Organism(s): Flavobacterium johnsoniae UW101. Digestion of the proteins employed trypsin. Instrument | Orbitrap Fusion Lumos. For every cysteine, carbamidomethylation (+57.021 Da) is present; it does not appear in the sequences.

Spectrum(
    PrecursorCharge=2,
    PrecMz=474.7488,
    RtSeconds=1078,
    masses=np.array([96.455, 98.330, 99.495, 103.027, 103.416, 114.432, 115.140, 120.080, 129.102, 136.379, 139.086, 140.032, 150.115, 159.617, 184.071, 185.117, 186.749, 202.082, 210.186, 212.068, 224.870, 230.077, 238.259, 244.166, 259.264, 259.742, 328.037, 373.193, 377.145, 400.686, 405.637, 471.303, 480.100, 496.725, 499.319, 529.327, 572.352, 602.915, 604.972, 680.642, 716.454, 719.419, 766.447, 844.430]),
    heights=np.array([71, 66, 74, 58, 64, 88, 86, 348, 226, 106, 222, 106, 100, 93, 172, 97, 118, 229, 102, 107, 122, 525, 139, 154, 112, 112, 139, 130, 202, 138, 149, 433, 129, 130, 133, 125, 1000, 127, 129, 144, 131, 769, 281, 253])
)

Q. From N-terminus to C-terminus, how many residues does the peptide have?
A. The peptide has 8 residues.

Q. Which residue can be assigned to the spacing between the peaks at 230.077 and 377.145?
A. Gap of 147.068 observed, consistent with residue mass 147.068 for phenylalanine (F).

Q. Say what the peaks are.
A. y2 +PK = 244.166, y4 +AR = 471.303, y5 +T = 572.352, y6 +F = 719.419, b2 +ND = 230.077, b3 +F = 377.145, y1-18 = 129.102, b2-18 = 212.068, a2 = 202.082, imm. F = 120.080

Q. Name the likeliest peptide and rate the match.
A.
- NDFTARPK: 0.99

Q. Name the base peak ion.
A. m/z 572.352 is labelled y5, which refers to the last 5 residues (TARPK), charge 1+.